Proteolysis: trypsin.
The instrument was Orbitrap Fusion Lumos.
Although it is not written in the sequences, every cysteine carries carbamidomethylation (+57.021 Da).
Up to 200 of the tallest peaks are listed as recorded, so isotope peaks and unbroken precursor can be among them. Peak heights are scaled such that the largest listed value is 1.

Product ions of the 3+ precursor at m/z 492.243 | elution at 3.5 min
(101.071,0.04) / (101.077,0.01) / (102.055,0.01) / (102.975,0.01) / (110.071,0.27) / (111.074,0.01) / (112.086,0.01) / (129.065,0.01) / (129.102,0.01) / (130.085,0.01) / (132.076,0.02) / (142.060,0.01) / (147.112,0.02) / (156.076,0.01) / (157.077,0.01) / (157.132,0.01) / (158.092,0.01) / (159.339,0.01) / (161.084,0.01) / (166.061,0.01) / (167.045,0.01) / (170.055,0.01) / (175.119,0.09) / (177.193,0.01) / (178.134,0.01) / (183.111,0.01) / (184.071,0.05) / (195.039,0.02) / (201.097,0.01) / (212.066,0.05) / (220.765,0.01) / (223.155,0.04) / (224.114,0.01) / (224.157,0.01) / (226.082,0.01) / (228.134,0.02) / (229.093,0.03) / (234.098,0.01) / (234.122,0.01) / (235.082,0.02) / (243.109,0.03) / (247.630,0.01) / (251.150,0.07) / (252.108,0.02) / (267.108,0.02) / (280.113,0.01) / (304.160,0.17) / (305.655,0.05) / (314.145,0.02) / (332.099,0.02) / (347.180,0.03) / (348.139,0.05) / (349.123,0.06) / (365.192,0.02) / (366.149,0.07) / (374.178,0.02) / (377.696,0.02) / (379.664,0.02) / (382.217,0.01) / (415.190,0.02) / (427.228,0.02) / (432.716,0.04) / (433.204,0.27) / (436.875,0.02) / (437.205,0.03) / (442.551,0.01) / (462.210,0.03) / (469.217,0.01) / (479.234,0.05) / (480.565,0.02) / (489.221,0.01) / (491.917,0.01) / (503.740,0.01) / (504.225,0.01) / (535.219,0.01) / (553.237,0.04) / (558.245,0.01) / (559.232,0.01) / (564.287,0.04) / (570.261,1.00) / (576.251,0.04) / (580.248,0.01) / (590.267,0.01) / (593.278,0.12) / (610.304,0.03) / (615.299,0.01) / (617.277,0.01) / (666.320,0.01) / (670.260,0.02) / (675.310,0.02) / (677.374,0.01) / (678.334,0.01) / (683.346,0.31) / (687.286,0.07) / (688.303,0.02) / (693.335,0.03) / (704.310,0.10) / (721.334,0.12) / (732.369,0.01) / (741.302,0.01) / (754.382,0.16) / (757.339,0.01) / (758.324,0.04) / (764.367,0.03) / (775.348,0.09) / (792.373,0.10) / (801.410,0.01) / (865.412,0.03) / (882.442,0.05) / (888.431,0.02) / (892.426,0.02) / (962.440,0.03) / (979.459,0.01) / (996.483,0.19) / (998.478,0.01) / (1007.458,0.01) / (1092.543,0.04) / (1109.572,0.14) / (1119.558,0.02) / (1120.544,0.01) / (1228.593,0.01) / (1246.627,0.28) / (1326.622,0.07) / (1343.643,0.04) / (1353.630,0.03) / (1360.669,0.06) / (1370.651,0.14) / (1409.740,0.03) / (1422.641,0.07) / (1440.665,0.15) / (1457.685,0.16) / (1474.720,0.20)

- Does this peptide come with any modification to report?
  No, none to report.

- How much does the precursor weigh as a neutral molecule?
  In daltons, 1473.707, from (m/z − 1.00728) × 3.

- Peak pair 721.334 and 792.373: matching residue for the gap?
  Measured gap 71.039 versus residue mass 71.037: a match to alanine (A).

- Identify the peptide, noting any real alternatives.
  {"NNHLNQAIHEER": "99%"}

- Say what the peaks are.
  immonium Q (101.071) | immonium E (102.055) | immonium H (110.071) | immonium H isotope (111.074) | immonium R-NH3 (112.086) | y1-NH3 (158.092) | y1 (175.119) | a2 (201.097) | b2-NH3 (212.066) | int(HL-CO) (223.155) | int(NH-CO) (224.114) | int(HL-CO) isotope (224.157) | int(LN) (228.134) | b2 (229.093) | int(NQ) (243.109) | int(HL) (251.150) | int(NH) (252.108) | int(HE) (267.108) | y2 (304.160) | int(NQA) (314.145) | b3-H2O (348.139) | b3-NH3 (349.123) | int(NHL) (365.192) | b3 (366.149) | y6++ (377.696) | y3-H2O (415.190) | int(LNQA) (427.228) | y7-H2O++ (432.716) | y3 (433.204) | b4-NH3 (462.210) | b4 (479.234) | y4-NH3 (553.237) | y4 (570.261) | b5-NH3 (576.251) | b5 (593.278) | y10-NH3++ (615.299) | y5-NH3 (666.320) | y5 (683.346) | b6-NH3 (704.310) | b6 (721.334) | y6 (754.382) | b7-NH3 (775.348) | b7 (792.373) | y7-NH3 (865.412) | y7 (882.442) | b8-NH3 (888.431) | y8-NH3 (979.459) | y8 (996.483) | y9-NH3 (1092.543) | y9 (1109.572) | y10 (1246.627) | y11-NH3 (1343.643) | y11 (1360.669) | precursor (1474.720)

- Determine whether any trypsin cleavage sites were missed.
  Zero missed sites.